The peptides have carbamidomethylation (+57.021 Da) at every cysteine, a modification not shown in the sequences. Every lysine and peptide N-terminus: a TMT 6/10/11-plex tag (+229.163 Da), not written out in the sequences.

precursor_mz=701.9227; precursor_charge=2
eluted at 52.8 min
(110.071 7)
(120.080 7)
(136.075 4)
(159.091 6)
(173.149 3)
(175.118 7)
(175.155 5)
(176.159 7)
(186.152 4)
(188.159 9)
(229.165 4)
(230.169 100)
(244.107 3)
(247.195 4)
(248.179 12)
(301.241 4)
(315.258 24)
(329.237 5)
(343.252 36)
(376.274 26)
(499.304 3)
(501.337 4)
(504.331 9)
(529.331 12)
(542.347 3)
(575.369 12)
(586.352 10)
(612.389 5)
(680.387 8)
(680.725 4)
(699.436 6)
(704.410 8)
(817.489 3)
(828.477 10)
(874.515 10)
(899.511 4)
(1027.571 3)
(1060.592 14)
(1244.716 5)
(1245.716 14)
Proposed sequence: LWGLEAQK - 99%
Mods: only the fixed ones | Molecular formula: C60[13C]8H109N13[15N]2O16 | Intensity explained: 71% | Backbone bonds with an ion: 7 of 7 | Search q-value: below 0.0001 | Neutral mass: 1401.831 Da
Assigned peaks:
mz,ion
159.091,immonium W
230.169,whole tag
244.107,internal WG
315.258,a1
343.252,b1
376.274,y1
501.337,a2
504.331,y2
529.331,b2
575.369,y3
586.352,b3
699.436,b4
704.410,y4
817.489,y5
828.477,b5
874.515,y6
899.511,b6
1027.571,b7
1060.592,y7

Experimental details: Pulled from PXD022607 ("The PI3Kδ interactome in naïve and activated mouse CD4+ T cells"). The specimen is from Mus musculus. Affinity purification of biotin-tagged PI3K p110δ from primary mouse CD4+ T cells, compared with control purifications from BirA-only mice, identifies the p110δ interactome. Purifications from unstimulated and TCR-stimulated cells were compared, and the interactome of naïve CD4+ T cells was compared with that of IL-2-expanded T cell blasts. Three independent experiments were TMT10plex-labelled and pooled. The sample: material: CD4+ T cell blasts; extract: streptavidin affinity purification; mixed: p110δ-AviTag vs control pull-down, unstimulated vs TCR-stimulated. Proteins were digested with trypsin. How were the spectra acquired? On Q Exactive Plus, using HCD.